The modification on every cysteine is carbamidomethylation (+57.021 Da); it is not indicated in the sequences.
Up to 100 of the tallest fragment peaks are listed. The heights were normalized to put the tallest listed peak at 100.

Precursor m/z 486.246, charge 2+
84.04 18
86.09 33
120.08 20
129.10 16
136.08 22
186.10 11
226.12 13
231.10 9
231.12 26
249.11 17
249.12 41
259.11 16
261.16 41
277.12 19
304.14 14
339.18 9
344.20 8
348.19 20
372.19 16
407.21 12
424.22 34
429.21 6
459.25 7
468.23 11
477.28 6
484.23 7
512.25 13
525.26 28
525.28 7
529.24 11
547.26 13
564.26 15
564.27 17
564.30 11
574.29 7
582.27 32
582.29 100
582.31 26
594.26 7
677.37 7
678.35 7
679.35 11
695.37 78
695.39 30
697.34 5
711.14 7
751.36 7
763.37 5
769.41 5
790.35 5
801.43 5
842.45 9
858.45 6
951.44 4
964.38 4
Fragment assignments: y2 at 261.16; y3 at 424.22; y4 at 525.26; y5 at 582.29; y6 at 695.37; y6++ at 348.19; y7 at 842.45; b2 at 277.12; y1-H2O at 129.10; y5-H2O at 564.27; y6-H2O at 677.37; y6-NH3 at 678.35; y6-H2O++ at 339.18; b2-H2O at 259.11; b3-H2O at 372.19; b4-H2O at 429.21; a2 at 249.12; immonium L/I at 86.09; immonium F at 120.08; immonium Y at 136.08
Top candidate: EFLGTYNK (0.99)
Modified residues: none
Matched intensity: 58%
Protein: Mitochondrial import inner membrane translocase subunit Tim9 (TIMM9, Q9Y5J7)
Neutral mass: 970.477 Da
Order not fixed by the main ion series: N7-K8

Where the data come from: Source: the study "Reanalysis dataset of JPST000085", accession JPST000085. Sample from Homo sapiens. The sample: strain: 585A1 induced pluripotent stem cell line; material: cells. Digestion of the proteins employed trypsin. Tandem mass spectra were obtained on TripleTOF 5600.